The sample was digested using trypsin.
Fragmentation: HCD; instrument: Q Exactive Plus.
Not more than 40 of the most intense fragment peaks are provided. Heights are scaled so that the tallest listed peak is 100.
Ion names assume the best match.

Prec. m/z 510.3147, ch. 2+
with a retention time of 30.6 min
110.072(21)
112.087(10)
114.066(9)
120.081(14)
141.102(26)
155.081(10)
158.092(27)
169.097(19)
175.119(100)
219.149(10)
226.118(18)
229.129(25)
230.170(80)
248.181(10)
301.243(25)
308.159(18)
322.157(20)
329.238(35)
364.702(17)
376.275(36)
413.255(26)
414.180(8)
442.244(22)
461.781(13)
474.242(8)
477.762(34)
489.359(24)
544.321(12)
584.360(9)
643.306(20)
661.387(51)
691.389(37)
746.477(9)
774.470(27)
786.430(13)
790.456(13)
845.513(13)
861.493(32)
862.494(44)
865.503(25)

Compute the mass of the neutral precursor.
That works out to 1018.615 Da: (m/z − 1.00728) × 2.

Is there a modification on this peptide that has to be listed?
Yep: a TMT 6/10/11-plex tag on the N-terminus.

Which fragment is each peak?
- 112.087: Imm-R-NH3
- 120.081: Imm-F
- 158.092: y1-NH3
- 175.119: y1
- 229.129: y2-NH3
- 230.170: whole tag
- 301.243: a1
- 329.238: b1
- 544.321: y6
- 661.387: b5
- 691.389: y7
- 746.477: a6
- 774.470: b6
- 845.513: b7

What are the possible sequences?
(tmt)-VFGAGIAR
Est. probability: 0.99

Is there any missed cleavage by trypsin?
Count: 0.

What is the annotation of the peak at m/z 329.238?
The ion b1 accounts for m/z 329.238: the first residue (V), charge 1+.